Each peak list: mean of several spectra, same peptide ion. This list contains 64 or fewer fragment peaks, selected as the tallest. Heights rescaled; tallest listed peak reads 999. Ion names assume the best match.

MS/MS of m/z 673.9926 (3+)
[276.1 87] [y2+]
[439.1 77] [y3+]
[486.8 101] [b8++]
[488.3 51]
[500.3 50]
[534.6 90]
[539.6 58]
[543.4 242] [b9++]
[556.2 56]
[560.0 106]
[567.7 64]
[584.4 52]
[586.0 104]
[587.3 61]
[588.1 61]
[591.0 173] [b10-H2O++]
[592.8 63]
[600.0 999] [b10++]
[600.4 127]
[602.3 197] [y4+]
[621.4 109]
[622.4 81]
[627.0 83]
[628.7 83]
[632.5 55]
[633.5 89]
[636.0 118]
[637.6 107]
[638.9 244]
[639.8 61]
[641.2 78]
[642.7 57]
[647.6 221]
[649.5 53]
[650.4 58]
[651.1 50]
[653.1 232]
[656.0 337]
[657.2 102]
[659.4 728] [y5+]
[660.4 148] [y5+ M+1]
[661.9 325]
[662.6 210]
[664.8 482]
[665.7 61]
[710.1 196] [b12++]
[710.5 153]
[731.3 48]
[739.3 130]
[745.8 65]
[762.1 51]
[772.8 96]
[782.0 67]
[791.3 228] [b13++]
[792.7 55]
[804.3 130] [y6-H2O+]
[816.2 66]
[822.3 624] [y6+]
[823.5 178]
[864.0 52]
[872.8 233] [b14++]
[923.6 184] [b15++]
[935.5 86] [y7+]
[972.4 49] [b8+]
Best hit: HLSM[Oxidation]FPQDLLYGYYTR (prob. 0.99)
Formula: C94H134N22O26S | Calculated monoisotopic mass: 2018.9560 Da | Residues whose order the peaks leave open: H1-D8

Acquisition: The sample was taken from Schizosaccharomyces pombe. The fragments were produced by CID. The fragment scans are low resolution (about ±0.5 m/z).